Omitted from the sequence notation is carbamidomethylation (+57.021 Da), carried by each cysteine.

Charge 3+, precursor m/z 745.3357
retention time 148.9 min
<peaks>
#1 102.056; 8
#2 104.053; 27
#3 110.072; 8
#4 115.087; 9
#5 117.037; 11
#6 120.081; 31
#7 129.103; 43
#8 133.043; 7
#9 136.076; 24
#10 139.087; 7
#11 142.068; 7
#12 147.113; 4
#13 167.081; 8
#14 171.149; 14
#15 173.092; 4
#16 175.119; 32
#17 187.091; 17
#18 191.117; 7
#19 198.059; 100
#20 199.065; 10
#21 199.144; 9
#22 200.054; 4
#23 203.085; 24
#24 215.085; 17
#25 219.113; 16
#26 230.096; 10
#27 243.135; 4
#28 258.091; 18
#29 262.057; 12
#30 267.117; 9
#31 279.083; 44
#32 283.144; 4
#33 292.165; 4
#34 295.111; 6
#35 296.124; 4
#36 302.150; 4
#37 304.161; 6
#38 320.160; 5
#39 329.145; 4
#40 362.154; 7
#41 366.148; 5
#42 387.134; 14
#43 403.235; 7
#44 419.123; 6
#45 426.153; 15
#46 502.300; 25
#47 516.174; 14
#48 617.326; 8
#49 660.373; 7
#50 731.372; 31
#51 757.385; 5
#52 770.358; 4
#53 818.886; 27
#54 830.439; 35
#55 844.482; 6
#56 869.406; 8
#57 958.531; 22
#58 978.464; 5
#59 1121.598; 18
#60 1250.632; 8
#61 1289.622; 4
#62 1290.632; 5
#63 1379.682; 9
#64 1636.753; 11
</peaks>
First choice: MM(ox)FATPCEEYKVNDVVER, 70%; M(ox)MFATPCEEYKVNDVVER, 30%
Protein: Citrate synthase (gltA, A0A0H3LSD2) | Residues: 205-222 | Neutral mass: 2232.985 Da
Interpreted peaks (best match):
ion	m/z
immonium E	102.056
immonium M	104.053
immonium F	120.081
immonium C(cam)	133.043
immonium Y	136.076
internal VV-CO	171.149
internal AT	173.092
y1	175.119
internal FA-CO	191.117
internal VV	199.144
b2-CH4SO	215.085
internal FA	219.113
internal PC-CO	230.096
internal PC	258.091
internal M(ox)F-CO	267.117
b2	279.083
internal YK	292.165
internal M(ox)F	295.111
internal FAT-H2O	302.150
y2	304.161
internal FAT	320.160
internal VND	329.145
b3-CH4SO	362.154
internal M(ox)FA	366.148
internal PCE	387.134
y3	403.235
internal CEE	419.123
b3	426.153
y4	502.300
internal PCEE	516.174
y5	617.326
y6	731.372
y12^2+	770.358
y13^2+	818.886
y7	830.439
y14^2+	869.406
y8	958.531
y16^2+	978.464
y9	1121.598
y10	1250.632
y11	1379.682
y13	1636.753

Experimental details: Sample species: Bordetella bronchiseptica. Experimental condition: material: cells; medium: Stainer-Scholte medium. Peptides were produced with trypsin as the protease. For these measurements the instrument was Q Exactive.